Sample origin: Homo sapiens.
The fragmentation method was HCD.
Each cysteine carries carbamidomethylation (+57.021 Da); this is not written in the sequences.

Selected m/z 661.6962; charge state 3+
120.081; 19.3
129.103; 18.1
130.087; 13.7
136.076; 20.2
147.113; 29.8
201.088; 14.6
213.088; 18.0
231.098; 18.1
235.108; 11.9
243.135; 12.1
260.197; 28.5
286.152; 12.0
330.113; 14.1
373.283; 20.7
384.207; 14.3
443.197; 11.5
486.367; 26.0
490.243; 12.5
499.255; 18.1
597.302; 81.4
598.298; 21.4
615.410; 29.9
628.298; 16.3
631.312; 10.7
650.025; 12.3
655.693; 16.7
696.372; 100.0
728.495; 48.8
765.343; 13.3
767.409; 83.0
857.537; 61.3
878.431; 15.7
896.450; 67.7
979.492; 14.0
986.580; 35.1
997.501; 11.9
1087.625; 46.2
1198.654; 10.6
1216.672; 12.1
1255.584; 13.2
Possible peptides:
1. ERPVDVAETEELELLLK (prob. 99%)
Modified residues: none
Molecular formula: C87H147N21O31
Precursor error: +4.8 ppm
Share of listed intensity explained: 86%
Backbone bonds with an ion: 13 of 16
Source protein: Ankyrin repeat domain-containing protein 12 (ANKRD12, Q6UB98)
Species: Homo sapiens
Neutral mass: 1982.067 Da
Assigned peaks: 129.103 -> y1-H2O | 130.087 -> y1-NH3 | 147.113 -> y1 | 201.088 -> internal AE | 213.088 -> internal ET-H2O | 231.098 -> internal ET | 243.135 -> internal EL | 260.197 -> y2 | 286.152 -> b2 | 373.283 -> y3 | 384.207 -> b7++ | 486.367 -> y4 | 490.243 -> b9-H2O++ | 499.255 -> b9++ | 597.302 -> b5 | 615.410 -> y5 | 628.298 -> b11++ | 655.693 -> precursor-H2O+++ | 696.372 -> b6 | 728.495 -> y6 | 767.409 -> b7 | 857.537 -> y7 | 896.450 -> b8 | 979.492 -> b9-H2O | 986.580 -> y8 | 997.501 -> b9 | 1087.625 -> y9 | 1198.654 -> y10-H2O | 1216.672 -> y10 | 1255.584 -> b11